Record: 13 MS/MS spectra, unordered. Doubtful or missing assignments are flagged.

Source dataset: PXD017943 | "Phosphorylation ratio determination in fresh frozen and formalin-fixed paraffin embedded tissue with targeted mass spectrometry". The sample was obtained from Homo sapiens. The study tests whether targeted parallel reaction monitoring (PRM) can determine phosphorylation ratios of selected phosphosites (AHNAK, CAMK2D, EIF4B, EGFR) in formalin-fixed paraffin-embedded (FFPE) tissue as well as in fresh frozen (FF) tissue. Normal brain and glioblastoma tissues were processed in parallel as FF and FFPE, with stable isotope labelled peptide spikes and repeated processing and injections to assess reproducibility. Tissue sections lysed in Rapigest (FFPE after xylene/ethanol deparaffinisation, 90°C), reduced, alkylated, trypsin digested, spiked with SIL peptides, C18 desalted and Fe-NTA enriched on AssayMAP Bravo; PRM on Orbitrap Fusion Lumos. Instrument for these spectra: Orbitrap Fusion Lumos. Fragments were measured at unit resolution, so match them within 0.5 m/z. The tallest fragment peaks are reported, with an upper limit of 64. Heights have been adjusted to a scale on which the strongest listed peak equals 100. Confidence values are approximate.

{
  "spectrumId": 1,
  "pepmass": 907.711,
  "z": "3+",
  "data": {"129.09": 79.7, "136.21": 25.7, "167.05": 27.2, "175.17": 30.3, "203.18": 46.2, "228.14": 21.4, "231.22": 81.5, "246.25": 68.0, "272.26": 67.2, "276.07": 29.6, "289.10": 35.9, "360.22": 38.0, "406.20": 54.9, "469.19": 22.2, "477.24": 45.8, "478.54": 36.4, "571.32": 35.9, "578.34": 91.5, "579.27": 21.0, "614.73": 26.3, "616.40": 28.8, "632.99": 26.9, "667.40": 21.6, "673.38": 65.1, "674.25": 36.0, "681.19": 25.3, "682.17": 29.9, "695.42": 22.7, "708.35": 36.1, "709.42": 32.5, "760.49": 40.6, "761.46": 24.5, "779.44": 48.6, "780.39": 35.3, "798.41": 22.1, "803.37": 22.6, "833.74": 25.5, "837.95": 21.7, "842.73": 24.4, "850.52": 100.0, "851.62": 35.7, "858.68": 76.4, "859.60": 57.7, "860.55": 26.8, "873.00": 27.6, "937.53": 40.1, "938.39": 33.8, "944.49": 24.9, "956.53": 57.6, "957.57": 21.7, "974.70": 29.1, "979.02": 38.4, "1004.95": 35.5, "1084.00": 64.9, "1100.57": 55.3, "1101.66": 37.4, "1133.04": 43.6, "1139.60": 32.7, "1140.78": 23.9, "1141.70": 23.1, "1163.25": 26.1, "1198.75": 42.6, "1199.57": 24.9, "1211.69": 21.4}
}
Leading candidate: unknown

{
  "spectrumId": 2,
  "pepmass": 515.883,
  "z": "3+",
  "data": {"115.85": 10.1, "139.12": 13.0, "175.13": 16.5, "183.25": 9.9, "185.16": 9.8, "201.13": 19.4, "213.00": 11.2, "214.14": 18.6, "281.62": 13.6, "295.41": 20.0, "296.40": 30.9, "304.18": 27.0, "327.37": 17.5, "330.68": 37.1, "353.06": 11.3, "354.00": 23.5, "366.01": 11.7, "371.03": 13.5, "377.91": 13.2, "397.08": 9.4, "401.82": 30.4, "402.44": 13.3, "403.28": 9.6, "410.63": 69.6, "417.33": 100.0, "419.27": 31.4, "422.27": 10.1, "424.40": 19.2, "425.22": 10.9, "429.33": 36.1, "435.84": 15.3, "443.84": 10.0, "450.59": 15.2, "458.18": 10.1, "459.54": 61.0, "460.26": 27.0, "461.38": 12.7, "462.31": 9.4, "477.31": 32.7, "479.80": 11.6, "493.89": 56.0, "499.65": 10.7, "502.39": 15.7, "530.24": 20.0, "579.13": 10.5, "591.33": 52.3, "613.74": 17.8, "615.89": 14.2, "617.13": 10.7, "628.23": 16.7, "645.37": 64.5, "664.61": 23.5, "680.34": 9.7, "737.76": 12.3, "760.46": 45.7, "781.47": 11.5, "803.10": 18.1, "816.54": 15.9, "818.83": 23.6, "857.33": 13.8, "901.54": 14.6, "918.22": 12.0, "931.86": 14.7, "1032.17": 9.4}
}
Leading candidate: TRS[Phospho]PS[Phospho]PDDILER, leaning; or T[Phospho]RSPS[Phospho]PDDILER, doubtful
These differ only in where the modification sits.
Explained peaks for the leading candidate: 175.13: y(1), 213.00: b(3)²⁺ or b(4)-H3PO4²⁺, 296.40: b(5)-H3PO4²⁺, 304.18: y(2), 397.08: a(3), 402.44: b(7)-H3PO4²⁺, 417.33: y(3), 429.33: y(7)²⁺, 459.54: b(8)-H3PO4²⁺, 530.24: y(4), 591.33: b(5)-H3PO4, 645.37: y(5), 760.46: y(6), 857.33: y(7)

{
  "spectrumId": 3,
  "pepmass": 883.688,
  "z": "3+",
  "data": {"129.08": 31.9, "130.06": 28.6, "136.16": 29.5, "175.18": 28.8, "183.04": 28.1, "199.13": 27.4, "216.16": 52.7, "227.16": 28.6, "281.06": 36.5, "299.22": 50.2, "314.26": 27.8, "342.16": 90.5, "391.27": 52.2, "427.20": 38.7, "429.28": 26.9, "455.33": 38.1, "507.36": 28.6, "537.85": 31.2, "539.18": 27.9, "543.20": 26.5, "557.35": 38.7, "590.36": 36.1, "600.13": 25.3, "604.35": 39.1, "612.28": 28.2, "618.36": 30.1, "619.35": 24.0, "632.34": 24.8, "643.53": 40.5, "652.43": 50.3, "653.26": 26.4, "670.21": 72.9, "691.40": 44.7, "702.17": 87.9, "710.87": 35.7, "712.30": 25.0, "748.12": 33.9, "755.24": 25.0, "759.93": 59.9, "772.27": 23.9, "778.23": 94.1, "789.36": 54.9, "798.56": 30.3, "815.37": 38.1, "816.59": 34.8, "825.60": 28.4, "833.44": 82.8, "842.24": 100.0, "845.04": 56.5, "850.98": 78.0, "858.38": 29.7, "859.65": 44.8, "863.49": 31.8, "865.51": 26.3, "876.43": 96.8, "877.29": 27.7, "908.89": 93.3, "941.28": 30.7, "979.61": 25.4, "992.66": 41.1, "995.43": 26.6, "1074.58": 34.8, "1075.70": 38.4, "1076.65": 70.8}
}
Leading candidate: TNPEDIYPSNPTDDDVSSGS[Phospho]SSER, tentative; or TNPEDIYPSNPTDDDVSSGSS[Phospho]SER, tentative; or TNPEDIYPSNPTDDDVSSGSSS[Phospho]ER, doubtful
These differ only in where the modification sits.
Explained peaks for the leading candidate: 136.16: Y immonium, 175.18: y(1), 199.13: b(2)-NH3, 216.16: b(2), 391.27: y(3), 539.18: b(5)-H2O, 557.35: b(5), 604.35: y(6)-H3PO4, 691.40: y(7)-H3PO4, 702.17: y(6), 759.93: y(14)²⁺, 772.27: y(7)-NH3, 789.36: y(7), 833.44: b(7), 850.98: precursor-H3PO4³⁺, 858.38: y(8)-H2O, 876.43: y(8), 877.29: y(8)+i, 908.89: y(17)²⁺

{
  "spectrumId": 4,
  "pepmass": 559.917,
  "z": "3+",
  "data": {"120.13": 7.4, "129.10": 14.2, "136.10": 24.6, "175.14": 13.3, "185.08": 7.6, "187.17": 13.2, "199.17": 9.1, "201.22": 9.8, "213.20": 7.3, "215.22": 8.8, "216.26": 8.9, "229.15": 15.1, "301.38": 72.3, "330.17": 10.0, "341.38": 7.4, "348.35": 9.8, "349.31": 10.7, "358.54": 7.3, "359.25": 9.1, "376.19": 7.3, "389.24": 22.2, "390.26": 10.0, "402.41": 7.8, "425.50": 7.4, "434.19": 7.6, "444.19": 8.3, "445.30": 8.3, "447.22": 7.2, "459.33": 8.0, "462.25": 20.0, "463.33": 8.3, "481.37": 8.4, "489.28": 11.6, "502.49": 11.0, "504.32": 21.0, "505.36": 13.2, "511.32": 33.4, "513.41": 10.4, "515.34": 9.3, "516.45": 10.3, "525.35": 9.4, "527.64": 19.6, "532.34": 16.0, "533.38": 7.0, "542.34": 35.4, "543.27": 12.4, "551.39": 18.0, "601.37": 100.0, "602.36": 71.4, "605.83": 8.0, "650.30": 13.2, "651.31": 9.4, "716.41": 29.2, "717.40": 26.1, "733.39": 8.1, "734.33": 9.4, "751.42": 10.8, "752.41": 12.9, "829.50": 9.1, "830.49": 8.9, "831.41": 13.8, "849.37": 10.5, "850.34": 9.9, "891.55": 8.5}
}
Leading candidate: SKSDS[Phospho]YTLDPDTLR, doubtful; or SKS[Phospho]DSYTLDPDTLR, doubtful; or SKSDSYT[Phospho]LDPDTLR, doubtful
These differ only in where the modification sits.
Explained peaks for the leading candidate: 136.10: Y immonium, 175.14: y(1), 199.17: b(2)-NH3, 216.26: b(2), 301.38: y(5)²⁺, 376.19: b(7)-H3PO4²⁺, 389.24: y(3), 425.50: b(7)²⁺, 504.32: y(4), 527.64: precursor-H3PO4³⁺, 601.37: y(5), 650.30: b(6)-H3PO4, 716.41: y(6), 752.41: b(13)²⁺, 829.50: y(7), 849.37: b(7)

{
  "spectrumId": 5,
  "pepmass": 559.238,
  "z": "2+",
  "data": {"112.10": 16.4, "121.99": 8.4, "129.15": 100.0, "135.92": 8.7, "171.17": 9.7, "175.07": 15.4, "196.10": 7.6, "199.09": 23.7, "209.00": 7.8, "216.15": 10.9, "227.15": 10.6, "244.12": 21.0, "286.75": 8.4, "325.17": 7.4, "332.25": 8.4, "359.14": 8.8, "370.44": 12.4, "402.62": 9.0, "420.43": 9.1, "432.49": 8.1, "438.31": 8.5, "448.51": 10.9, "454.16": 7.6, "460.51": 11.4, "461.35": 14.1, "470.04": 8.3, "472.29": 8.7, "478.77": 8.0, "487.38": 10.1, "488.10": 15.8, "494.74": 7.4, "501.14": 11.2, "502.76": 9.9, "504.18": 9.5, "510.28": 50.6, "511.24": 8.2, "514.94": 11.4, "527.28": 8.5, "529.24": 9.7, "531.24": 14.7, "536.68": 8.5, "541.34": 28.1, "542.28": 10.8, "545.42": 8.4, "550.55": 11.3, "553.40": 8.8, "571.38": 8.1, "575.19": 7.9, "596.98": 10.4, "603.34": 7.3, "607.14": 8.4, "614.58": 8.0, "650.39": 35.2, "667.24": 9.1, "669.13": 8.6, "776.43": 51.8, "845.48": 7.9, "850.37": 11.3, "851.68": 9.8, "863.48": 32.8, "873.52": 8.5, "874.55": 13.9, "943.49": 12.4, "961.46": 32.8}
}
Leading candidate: none found

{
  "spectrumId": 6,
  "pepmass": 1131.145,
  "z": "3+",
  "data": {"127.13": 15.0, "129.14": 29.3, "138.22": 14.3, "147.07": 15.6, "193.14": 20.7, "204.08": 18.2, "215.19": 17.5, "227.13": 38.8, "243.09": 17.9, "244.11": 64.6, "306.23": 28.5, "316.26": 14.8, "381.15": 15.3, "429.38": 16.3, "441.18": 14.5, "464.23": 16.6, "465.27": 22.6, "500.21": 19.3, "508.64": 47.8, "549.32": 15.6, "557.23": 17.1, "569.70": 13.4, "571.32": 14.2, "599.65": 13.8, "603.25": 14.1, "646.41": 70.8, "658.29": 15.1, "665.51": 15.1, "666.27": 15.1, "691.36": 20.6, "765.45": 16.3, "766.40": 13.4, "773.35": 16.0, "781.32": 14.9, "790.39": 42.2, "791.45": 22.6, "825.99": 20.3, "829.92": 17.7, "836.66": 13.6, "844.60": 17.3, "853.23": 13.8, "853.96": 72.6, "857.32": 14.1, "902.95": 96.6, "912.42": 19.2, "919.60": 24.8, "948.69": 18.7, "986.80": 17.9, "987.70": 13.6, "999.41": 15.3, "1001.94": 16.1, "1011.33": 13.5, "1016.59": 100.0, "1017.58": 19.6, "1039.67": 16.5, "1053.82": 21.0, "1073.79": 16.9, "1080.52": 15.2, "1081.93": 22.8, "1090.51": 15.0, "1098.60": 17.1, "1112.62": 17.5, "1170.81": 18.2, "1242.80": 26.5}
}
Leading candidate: LEEGVASDEEAEEAQPGSGPS[Phospho]PEPEGSPPAHPQ, leaning; or LEEGVASDEEAEEAQPGS[Phospho]GPSPEPEGSPPAHPQ, doubtful
These differ only in where the modification sits.
Explained peaks for the leading candidate: 129.14: y(1)-H2O, 147.07: y(1), 215.19: a(2) or b(4)²⁺, 243.09: b(2), 244.11: y(2), 381.15: y(3), 429.38: b(4), 508.64: y(10)²⁺, 549.32: y(5), 646.41: y(6), 790.39: y(8), 791.45: y(8)+i, 825.99: y(16)²⁺, 853.96: y(18)-H3PO4²⁺ or y(17)²⁺, 902.95: y(18)²⁺, 912.42: b(9)-H2O, 919.60: y(9), 1016.59: y(10), 1017.58: y(10)+i, 1098.60: precursor-H3PO4³⁺, 1112.62: b(11)-H2O, 1242.80: y(12)

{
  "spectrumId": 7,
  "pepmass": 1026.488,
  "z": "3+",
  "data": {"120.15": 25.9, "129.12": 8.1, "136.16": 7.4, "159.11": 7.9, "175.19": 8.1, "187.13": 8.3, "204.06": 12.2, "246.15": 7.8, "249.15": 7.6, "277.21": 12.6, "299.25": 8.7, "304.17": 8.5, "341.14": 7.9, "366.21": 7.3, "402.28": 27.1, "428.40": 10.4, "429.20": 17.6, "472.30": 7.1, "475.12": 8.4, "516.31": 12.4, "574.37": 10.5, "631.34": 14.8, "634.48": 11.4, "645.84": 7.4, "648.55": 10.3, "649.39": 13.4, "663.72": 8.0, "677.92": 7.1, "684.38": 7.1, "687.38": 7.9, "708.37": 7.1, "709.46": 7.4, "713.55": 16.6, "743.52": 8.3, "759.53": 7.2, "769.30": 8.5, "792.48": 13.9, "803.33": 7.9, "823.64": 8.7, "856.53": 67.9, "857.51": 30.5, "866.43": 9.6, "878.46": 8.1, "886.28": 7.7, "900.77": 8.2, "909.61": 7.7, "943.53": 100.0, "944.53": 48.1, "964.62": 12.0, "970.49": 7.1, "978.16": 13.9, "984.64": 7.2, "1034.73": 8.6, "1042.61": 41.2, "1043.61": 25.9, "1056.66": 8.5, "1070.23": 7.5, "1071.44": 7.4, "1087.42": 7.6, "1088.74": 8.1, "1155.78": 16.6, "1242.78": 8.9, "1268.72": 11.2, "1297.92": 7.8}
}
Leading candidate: IYIDS[Phospho]PTNTSISAASFSSLVSPQGGDGVAR, tentative; or IYIDSPTNTSISAAS[Phospho]FSSLVSPQGGDGVAR, doubtful; or IYIDSPTNTSIS[Phospho]AASFSSLVSPQGGDGVAR, doubtful; or IYIDSPTNTSISAASFS[Phospho]SLVSPQGGDGVAR, doubtful
These differ only in where the modification sits.
Explained peaks for the leading candidate: 120.15: F immonium, 136.16: Y immonium, 175.19: y(1), 246.15: y(2), 249.15: a(2), 277.21: b(2), 402.28: y(4), 472.30: y(10)²⁺, 574.37: y(6), 631.34: y(7), 759.53: y(8), 769.30: b(6), 792.48: b(15)-H2O²⁺, 856.53: y(9), 857.51: y(9)+i, 909.61: b(17)-H2O²⁺, 943.53: y(10), 944.53: y(10)+i, 984.64: b(8), 1042.61: y(11), 1043.61: y(11)+i, 1242.78: y(13)

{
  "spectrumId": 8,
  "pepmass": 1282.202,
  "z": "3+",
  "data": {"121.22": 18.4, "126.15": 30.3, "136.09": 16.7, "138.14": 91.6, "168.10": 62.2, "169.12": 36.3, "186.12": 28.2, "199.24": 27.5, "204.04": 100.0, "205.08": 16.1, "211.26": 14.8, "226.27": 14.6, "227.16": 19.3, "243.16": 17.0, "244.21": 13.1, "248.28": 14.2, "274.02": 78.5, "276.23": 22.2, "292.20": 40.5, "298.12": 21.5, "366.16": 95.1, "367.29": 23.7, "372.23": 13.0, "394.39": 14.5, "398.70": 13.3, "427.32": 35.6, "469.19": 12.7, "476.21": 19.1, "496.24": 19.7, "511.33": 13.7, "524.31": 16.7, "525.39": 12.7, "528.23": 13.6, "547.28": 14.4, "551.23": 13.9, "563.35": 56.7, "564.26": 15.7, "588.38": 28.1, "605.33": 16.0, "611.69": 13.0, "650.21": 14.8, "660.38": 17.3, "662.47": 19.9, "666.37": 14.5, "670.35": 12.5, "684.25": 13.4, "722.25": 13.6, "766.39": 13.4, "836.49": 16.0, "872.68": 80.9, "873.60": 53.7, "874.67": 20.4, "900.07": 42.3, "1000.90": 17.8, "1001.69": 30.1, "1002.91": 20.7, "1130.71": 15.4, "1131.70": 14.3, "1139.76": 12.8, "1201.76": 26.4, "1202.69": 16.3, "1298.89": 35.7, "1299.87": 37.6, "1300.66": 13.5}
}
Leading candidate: none found

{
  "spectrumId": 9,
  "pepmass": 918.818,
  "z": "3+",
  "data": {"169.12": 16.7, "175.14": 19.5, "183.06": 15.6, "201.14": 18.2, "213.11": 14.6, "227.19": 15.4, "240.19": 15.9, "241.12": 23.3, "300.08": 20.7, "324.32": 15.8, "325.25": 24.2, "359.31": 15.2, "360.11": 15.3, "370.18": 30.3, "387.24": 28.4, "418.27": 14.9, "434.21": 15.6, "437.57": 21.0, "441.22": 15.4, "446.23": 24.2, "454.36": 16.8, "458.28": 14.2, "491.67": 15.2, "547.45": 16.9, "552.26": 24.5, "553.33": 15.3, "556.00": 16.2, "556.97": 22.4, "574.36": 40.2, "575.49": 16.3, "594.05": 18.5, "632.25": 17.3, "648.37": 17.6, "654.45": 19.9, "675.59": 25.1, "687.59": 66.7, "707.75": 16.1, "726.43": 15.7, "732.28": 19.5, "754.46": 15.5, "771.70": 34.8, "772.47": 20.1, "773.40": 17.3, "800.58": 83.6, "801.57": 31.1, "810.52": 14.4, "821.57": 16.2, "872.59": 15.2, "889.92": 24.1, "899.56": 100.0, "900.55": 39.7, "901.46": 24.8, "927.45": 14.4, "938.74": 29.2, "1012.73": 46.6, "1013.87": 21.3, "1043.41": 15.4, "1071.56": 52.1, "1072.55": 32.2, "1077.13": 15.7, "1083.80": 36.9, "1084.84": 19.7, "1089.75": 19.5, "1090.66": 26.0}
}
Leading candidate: unassigned

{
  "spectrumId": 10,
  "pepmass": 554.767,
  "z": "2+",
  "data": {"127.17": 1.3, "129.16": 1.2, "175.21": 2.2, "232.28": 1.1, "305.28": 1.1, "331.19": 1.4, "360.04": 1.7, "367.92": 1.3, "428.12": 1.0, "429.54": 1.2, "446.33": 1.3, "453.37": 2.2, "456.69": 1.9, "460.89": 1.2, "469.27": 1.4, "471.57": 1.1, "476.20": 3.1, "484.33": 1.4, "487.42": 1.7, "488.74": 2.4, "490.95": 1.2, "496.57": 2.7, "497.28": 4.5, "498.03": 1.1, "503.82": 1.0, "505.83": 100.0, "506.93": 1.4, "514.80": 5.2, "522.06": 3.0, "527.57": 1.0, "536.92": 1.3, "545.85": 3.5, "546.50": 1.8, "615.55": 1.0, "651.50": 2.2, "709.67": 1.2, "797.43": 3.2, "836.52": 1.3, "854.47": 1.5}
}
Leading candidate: unidentified

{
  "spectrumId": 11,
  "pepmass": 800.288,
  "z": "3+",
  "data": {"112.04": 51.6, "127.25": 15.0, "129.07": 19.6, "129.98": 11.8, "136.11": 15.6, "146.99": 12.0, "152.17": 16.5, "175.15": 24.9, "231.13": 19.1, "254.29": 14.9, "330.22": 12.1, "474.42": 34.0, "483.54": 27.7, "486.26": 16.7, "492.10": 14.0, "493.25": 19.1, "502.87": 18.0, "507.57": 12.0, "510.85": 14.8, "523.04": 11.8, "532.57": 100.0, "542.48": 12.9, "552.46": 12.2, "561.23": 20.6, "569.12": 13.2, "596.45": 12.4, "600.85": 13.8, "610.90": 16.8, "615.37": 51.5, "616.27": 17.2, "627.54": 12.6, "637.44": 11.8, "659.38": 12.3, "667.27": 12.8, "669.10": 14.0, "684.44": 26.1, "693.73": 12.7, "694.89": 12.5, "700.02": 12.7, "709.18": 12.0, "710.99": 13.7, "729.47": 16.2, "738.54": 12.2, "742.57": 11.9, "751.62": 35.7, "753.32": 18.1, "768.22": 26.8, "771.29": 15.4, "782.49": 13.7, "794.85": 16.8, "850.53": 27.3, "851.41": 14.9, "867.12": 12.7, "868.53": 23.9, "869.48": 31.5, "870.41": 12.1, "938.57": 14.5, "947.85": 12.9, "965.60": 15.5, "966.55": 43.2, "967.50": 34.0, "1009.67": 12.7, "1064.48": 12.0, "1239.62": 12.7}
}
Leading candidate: TEARS[Phospho]S[Phospho]DEENGPPSS[Phospho]PDLDR, leaning; or T[Phospho]EARSS[Phospho]DEENGPPSS[Phospho]PDLDR, doubtful; or T[Phospho]EARS[Phospho]SDEENGPPSS[Phospho]PDLDR, doubtful
These differ only in where the modification sits.
Explained peaks for the leading candidate: 175.15: y(1), 231.13: b(2), 532.57: y(9)²⁺, 615.37: y(5), 616.27: y(5)+i, 669.10: b(11)²⁺, 684.44: y(6)-H3PO4, 782.49: y(6), 868.53: y(8)-H3PO4, 869.48: y(7), 870.41: y(7)+i, 965.60: y(9)-H3PO4, 966.55: y(8), 967.50: y(8)+i

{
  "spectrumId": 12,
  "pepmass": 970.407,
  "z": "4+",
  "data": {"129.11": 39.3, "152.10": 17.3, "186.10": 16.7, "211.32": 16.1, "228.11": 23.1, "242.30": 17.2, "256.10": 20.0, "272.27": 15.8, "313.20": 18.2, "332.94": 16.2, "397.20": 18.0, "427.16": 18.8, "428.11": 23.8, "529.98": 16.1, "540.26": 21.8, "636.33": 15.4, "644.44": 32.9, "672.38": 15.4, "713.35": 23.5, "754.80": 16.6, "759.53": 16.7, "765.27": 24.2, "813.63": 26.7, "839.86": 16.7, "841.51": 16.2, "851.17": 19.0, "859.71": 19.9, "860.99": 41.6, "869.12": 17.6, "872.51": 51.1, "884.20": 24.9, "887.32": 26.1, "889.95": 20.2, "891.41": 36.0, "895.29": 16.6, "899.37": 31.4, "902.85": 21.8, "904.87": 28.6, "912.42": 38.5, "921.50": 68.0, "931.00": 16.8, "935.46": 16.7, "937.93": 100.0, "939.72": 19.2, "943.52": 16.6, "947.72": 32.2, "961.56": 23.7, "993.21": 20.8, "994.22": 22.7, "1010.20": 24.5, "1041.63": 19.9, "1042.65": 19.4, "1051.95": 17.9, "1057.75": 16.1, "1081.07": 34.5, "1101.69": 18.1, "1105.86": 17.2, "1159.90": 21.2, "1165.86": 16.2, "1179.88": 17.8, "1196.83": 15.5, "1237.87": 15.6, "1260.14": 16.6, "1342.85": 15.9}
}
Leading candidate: no reliable match

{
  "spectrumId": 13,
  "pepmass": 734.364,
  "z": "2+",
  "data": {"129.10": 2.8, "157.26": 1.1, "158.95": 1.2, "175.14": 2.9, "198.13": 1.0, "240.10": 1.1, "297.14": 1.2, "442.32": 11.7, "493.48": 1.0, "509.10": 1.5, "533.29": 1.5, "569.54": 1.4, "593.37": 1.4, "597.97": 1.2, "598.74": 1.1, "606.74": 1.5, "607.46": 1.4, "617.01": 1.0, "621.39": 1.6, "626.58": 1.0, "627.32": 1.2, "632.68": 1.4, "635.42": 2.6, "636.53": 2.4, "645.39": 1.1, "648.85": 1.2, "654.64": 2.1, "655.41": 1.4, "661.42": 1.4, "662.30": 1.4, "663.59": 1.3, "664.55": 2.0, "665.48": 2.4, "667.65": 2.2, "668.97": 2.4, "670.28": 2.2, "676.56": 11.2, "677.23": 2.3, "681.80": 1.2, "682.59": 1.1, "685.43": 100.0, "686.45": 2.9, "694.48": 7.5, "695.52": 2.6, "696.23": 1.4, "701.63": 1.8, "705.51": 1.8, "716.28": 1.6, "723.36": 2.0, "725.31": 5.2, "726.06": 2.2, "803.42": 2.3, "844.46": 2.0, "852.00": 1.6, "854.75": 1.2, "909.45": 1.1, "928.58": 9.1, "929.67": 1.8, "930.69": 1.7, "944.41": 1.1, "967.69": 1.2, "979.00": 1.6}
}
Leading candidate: no reliable match